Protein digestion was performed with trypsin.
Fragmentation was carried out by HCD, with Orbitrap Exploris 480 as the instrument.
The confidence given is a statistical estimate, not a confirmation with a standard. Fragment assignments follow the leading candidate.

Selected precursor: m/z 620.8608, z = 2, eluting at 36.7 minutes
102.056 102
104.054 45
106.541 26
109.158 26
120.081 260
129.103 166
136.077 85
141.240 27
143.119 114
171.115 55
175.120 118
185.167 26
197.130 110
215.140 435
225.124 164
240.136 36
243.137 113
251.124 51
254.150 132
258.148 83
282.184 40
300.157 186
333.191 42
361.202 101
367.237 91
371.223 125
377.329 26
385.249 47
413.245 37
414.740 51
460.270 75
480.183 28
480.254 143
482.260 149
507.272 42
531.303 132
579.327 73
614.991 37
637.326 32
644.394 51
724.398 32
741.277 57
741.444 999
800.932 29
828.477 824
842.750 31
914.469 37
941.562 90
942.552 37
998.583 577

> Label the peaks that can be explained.
175.120 (y1), 361.202 (y2), 460.270 (y3), 531.303 (y4), 644.394 (y5), 741.444 (y6), 371.223 (y6++), 828.477 (y7), 414.740 (y7++), 941.562 (y8), 998.583 (y9), 243.137 (b2), 300.157 (b3), 413.245 (b4), 225.124 (b2-H2O), 482.260 (b5-H2O), 579.327 (b6-H2O), 102.056 (a1), 215.140 (a2), 385.249 (a4), 143.119 (int LG-CO), 171.115 (int LG), 240.136 (int GLS-H2O), 258.148 (int GLS), 282.184 (int PLA)

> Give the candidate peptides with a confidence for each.
ELGLSPLAVWR
Estimated confidence: firm, 99%
Could also be: nothing close

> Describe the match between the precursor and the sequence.
From the calculated m/z, 620.8561, an error of +7.6 ppm follows.

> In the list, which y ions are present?
y1, y2, y3, y4, y5, y6, y7, y8 and y9.